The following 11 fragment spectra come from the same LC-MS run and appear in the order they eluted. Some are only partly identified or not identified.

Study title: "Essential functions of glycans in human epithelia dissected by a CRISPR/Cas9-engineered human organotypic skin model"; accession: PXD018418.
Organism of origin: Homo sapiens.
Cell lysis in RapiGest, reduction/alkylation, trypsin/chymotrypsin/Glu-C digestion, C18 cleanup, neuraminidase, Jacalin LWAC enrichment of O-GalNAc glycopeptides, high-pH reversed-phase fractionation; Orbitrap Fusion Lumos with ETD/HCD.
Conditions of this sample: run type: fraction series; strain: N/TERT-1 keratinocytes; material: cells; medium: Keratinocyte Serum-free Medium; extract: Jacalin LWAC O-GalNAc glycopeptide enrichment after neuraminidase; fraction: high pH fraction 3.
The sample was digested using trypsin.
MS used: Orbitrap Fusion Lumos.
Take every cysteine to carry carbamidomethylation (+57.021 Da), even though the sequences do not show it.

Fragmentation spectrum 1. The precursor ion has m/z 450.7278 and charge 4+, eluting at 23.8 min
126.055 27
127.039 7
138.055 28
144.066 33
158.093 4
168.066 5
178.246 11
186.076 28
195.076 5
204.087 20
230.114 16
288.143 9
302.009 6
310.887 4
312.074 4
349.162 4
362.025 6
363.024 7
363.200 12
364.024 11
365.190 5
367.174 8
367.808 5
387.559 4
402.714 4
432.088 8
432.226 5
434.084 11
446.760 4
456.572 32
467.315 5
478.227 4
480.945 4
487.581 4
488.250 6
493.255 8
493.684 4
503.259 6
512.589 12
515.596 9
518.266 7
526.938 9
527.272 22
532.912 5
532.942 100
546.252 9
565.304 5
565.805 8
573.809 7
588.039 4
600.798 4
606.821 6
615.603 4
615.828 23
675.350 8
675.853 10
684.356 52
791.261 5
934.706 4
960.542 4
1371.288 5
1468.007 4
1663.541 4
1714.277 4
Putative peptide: TQHTTTRPVPDTSR with O-linked sugar of composition HexNAc1 (+203.079 Da) (unlocalised)
Assignment confidence: probable, 90%
Alternative assignments: none
Assignments:
363.20: y3
478.23: y4
288.14: y5^2
565.30: y10^2
615.83: y11^2
684.36: y12^2
456.57: y12^3
230.11: b2
367.17: b3
158.09: y1-NH3
606.82: y11-H2O^2
675.35: y12-H2O^2
349.16: b3-H2O
503.26: b9-NH3^2
138.06: HexNAc fragment oxonium
144.07: HexNAc fragment oxonium
168.07: HexNAc-2H2O oxonium
186.08: HexNAc-H2O oxonium
204.09: HexNAc oxonium
532.94: Y0^3
675.85: y12-H2O^2 isotope

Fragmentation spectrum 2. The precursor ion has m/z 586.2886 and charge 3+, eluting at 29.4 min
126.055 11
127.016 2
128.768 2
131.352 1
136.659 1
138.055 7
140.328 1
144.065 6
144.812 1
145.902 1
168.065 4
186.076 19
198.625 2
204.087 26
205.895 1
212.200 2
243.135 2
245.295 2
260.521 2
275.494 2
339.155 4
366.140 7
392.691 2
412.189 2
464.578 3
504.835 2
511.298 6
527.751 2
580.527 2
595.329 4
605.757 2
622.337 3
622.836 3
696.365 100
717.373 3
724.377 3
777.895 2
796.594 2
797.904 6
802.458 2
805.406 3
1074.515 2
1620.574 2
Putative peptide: none found

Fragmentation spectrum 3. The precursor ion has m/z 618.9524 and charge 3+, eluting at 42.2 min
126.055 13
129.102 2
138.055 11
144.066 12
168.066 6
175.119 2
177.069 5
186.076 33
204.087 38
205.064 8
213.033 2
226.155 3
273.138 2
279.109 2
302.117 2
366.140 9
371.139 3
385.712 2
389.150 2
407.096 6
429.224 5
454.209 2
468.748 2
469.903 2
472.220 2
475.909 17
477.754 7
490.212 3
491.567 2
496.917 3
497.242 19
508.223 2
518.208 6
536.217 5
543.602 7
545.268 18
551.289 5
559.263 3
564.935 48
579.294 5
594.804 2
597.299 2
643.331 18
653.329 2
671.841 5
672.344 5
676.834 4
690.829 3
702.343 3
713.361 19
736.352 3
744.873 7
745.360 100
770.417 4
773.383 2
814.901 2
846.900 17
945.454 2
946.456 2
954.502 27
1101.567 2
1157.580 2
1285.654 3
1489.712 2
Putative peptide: M[Oxidation]GPSFPSPKPGSER plus O-linked sugar of composition HexNAc1Hex1 (+365.132 Da), site not determined
Assignment confidence: probable, 90%
Alternative assignments: none
Assignments:
175.12: y1
545.27: y5
273.14: y5^2
770.42: y7
385.71: y7^2
429.22: y8^2
954.50: y9
477.75: y9^2
1101.57: y10
551.29: y10^2
594.80: y11^2
1285.65: y12
643.33: y12^2
671.84: y13^2
205.06: b2
302.12: b3
389.15: b4
536.22: b5
945.45: b9
468.75: y9-H2O^2
371.14: b4-H2O
472.22: b5-CH4SO
518.21: b5-H2O
177.07: a2
508.22: a5
138.06: HexNAc fragment oxonium
144.07: HexNAc fragment oxonium
168.07: HexNAc-2H2O oxonium
186.08: HexNAc-H2O oxonium
204.09: HexNAc oxonium
366.14: HexHexNAc oxonium
497.24: Y0^3
564.94: Y1^3
745.36: Y0^2
846.90: Y1^2
1489.71: Y0
226.16: internal-PK
672.34: y13^2 isotope
946.46: b9 isotope

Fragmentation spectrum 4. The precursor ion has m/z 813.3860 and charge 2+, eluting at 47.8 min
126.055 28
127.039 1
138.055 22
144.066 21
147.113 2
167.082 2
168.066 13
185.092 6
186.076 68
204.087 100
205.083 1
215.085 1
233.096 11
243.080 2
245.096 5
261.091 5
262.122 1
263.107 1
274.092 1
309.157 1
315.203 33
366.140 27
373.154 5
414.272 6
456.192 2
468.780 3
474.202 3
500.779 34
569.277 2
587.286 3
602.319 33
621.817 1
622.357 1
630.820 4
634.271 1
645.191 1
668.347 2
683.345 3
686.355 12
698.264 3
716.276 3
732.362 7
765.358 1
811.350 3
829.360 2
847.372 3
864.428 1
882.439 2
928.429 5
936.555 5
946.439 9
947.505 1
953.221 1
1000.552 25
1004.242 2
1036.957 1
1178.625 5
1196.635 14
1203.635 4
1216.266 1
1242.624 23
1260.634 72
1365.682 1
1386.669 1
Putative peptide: EMPM[Oxidation]QT[Glycan:O-HexNAc1Hex1]LVPAK
Assignment confidence: probable, 90%
Alternative assignments: none
Calculated monoisotopic mass: 1624.7576 Da | Intensity explained: 77% | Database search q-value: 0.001
Assignments:
147.11: y1
315.20: y3
414.27: y4
1000.55: y9
500.78: y9^2
261.09: b2
847.37: b7
946.44: b8
936.56: y9-CH4SO
468.78: y9-CH4SO^2
243.08: b2-H2O
716.28: b6-H2O
829.36: b7-H2O
882.44: b8-CH4SO
928.43: b8-H2O
233.10: a2
138.06: HexNAc fragment oxonium
144.07: HexNAc fragment oxonium
168.07: HexNAc-2H2O oxonium
186.08: HexNAc-H2O oxonium
204.09: HexNAc oxonium
366.14: HexHexNAc oxonium
630.82: Y0^2
732.36: Y1^2
1260.63: Y0
245.10: internal-PM[Oxidation]
373.15: internal-PM[Oxidation]Q
474.20: internal-PM[Oxidation]QT
587.29: internal-PM[Oxidation]QTL
686.36: internal-PM[Oxidation]QTLV

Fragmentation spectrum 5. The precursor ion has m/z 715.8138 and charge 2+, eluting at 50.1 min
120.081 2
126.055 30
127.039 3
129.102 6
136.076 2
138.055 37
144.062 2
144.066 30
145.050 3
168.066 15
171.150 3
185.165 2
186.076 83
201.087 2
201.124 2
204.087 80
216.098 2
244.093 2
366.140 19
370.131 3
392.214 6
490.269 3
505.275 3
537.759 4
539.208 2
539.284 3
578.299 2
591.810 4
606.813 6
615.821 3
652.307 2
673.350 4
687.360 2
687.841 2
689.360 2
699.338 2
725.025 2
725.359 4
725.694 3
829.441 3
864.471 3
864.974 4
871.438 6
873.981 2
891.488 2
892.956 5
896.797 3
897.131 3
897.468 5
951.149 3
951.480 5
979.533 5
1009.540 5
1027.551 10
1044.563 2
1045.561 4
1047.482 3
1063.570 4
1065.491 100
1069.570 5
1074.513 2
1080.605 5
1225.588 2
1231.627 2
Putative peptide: no peptide assigned

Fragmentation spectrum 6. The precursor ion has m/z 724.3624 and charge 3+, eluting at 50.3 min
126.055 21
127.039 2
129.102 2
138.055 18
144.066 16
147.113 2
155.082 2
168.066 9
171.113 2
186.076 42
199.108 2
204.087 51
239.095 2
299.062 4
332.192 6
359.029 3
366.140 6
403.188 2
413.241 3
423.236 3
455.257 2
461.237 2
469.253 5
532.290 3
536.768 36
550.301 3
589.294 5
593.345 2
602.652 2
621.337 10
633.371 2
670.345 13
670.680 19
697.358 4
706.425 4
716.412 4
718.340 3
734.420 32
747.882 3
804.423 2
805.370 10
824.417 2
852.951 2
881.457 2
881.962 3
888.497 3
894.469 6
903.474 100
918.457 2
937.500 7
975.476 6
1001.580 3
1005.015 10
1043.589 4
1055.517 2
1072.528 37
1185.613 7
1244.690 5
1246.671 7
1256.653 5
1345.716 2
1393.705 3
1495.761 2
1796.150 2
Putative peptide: TPLTHALPGLSEQEGQK and O-linked sugar of composition HexNAc1Hex1 (+365.132 Da), position not fixed by the fragments
Assignment confidence: probable, 90%
Alternative assignments: none
Assignments:
147.11: y1
332.19: y3
461.24: y4
589.29: y5
718.34: y6
805.37: y7
403.19: y7^2
918.46: y8
975.48: y9
1072.53: y10
536.77: y10^2
1185.61: y11
1256.65: y12
1393.71: y13
697.36: y13^2
747.88: y14^2
804.42: y15^2
852.95: y16^2
199.11: b2
413.24: b4
550.30: b5
621.34: b6
734.42: b7
888.50: b9
1001.58: b10
1345.72: b13
129.10: y1-H2O
532.29: b5-H2O
716.41: b7-H2O
171.11: a2
593.35: a6
706.43: a7
138.06: HexNAc fragment oxonium
144.07: HexNAc fragment oxonium
168.07: HexNAc-2H2O oxonium
186.08: HexNAc-H2O oxonium
204.09: HexNAc oxonium
366.14: HexHexNAc oxonium
602.65: Y0^3
670.35: Y1^3
903.47: Y0^2
1005.02: Y1^2
155.08: internal-PG
423.24: internal-LTHA
633.37: internal-PLTHAL
670.68: Y1^3 isotope

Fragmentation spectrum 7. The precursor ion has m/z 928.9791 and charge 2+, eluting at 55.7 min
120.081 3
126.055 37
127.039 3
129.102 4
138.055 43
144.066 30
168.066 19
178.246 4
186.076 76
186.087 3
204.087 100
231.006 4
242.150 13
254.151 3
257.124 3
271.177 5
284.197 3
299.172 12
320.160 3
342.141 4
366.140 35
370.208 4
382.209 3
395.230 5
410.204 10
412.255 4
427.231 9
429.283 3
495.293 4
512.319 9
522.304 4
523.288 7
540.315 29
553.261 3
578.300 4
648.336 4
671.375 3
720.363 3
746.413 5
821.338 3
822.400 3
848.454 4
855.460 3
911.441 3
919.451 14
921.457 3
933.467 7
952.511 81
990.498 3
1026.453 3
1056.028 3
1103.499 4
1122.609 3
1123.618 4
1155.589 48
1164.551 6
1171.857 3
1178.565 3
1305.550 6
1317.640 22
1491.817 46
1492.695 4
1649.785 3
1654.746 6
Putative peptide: LQQGIPPS[Glycan:O-HexNAc1Hex1]GPAGELK
Assignment confidence: probable, 90%
Alternative assignments: none
Calculated monoisotopic mass: 1855.9415 Da | Intensity explained: 70% | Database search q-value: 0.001
Assignments:
671.38: y7
855.46: y9
952.51: y10
1122.61: y12
242.15: b2
370.21: b3
427.23: b4
540.32: b5
129.10: y1-H2O
410.20: b4-NH3
522.30: b5-H2O
523.29: b5-NH3
512.32: a5
138.06: HexNAc fragment oxonium
144.07: HexNAc fragment oxonium
168.07: HexNAc-2H2O oxonium
186.08: HexNAc-H2O oxonium
204.09: HexNAc oxonium
366.14: HexHexNAc oxonium
746.41: Y0^2
1491.82: Y0
186.09: internal-QG
257.12: internal-QQ
299.17: internal-QGI
395.23: internal-IPPS
1123.62: y12 isotope

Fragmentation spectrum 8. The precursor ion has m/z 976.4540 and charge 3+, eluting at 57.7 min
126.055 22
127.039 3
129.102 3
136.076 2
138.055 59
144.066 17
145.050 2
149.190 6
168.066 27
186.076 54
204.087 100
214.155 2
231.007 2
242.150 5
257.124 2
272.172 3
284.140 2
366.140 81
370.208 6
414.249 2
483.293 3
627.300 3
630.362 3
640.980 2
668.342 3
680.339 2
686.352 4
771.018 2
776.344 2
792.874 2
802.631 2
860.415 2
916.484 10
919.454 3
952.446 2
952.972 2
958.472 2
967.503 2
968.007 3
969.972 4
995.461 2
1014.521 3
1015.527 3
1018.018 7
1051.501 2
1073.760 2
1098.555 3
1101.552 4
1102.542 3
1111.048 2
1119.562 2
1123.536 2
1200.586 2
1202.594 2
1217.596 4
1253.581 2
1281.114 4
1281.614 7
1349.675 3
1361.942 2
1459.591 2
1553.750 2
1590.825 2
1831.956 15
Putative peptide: IQQLFTSPESSVTAAPR with O-linked sugar of composition HexNAc3Hex3 (+1095.397 Da); the site is not settled
Assignment confidence: probable, 90%
Alternative assignments: none
Assignments:
272.17: y2
414.25: y4
1014.52: y10
1101.55: y11
1202.59: y12
1349.68: y13
1590.83: y15
242.15: b2
370.21: b3
483.29: b4
630.36: b5
1200.59: b11-H2O
214.16: a2
138.06: HexNAc fragment oxonium
144.07: HexNAc fragment oxonium
168.07: HexNAc-2H2O oxonium
186.08: HexNAc-H2O oxonium
204.09: HexNAc oxonium
366.14: HexHexNAc oxonium
916.48: Y0^2
1018.02: Y1^2
1831.96: Y0
257.12: internal-QQ
1015.53: y10 isotope

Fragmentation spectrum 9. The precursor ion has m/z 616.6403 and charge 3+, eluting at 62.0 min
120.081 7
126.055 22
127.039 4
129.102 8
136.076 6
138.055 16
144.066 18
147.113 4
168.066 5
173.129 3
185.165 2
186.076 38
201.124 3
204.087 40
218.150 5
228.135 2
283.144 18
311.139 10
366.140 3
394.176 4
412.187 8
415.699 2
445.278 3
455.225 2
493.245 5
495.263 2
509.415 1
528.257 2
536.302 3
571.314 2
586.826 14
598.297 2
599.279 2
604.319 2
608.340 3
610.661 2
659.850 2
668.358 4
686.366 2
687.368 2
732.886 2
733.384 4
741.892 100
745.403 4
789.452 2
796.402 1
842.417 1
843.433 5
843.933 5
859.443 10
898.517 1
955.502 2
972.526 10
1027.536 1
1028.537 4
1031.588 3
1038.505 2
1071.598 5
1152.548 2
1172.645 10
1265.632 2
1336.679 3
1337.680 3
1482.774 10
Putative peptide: FYT[Glycan:O-HexNAc1Hex1]VINHYNLAK
Assignment confidence: probable, 90%
Alternative assignments: none
Calculated monoisotopic mass: 1846.8989 Da | Intensity explained: 86% | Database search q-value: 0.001
Assignments:
147.11: y1
218.15: y2
445.28: y4
608.34: y5
745.40: y6
859.44: y7
972.53: y8
1071.60: y9
536.30: y9^2
1172.65: y10
586.83: y10^2
668.36: y11^2
311.14: b2
412.19: b3
1038.51: b8
1152.55: b9
1265.63: b10
1336.68: b11
129.10: y1-H2O
201.12: y2-NH3
842.42: y7-NH3
955.50: y8-NH3
659.85: y11-NH3^2
394.18: b3-H2O
493.25: b4-H2O
283.14: a2
138.06: HexNAc fragment oxonium
144.07: HexNAc fragment oxonium
168.07: HexNAc-2H2O oxonium
186.08: HexNAc-H2O oxonium
204.09: HexNAc oxonium
366.14: HexHexNAc oxonium
741.89: Y0^2
843.43: Y1^2
1482.77: Y0
228.14: internal-IN
528.26: internal-INHY
120.08: imm(F)
136.08: imm(Y)
843.93: Y1^2 isotope
1337.68: b11 isotope

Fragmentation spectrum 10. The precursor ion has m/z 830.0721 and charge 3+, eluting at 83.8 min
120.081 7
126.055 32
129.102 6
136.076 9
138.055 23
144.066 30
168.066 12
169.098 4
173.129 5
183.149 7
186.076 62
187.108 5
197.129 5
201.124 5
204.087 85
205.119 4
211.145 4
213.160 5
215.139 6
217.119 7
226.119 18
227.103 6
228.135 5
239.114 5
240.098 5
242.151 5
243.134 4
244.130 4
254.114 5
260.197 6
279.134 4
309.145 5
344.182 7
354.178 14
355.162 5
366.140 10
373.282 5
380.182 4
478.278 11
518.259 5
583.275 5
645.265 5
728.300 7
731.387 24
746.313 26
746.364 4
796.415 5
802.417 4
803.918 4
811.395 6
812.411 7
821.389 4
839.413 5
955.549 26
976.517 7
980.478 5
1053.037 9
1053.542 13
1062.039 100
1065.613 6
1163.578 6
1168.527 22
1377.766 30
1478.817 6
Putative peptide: unidentified

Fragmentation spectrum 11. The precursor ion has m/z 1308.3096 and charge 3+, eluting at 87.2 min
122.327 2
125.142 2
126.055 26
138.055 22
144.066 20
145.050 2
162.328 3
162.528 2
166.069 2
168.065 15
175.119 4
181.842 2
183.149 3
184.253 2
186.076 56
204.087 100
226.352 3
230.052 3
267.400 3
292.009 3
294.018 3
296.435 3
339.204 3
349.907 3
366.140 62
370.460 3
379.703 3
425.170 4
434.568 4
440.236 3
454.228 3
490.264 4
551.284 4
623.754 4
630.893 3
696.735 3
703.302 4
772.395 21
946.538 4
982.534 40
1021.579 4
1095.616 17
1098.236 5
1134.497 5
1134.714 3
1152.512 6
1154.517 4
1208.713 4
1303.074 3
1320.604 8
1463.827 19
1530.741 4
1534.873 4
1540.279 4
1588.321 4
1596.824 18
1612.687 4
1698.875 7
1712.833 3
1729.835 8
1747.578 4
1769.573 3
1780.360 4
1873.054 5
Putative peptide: IEETTM[Oxidation]TTQTPAPIQAPSAILPLPGQSVER plus O-linked sugar of composition HexNAc2Hex2 (+730.264 Da), site not determined
Assignment confidence: probable, 90%
Alternative assignments: none
Assignments:
175.12: y1
490.26: y4
772.40: y7
982.53: y9
1095.62: y10
1208.71: y11
1463.83: y14
1534.87: y15
1873.05: y18
1540.28: y29^2
1152.51: b10
1320.60: b12
1530.74: b14
1729.84: b16
703.30: b6-H2O
1134.50: b10-H2O
138.06: HexNAc fragment oxonium
144.07: HexNAc fragment oxonium
168.07: HexNAc-2H2O oxonium
186.08: HexNAc-H2O oxonium
204.09: HexNAc oxonium
366.14: HexHexNAc oxonium
1596.82: Y0^2
339.20: internal-PIQ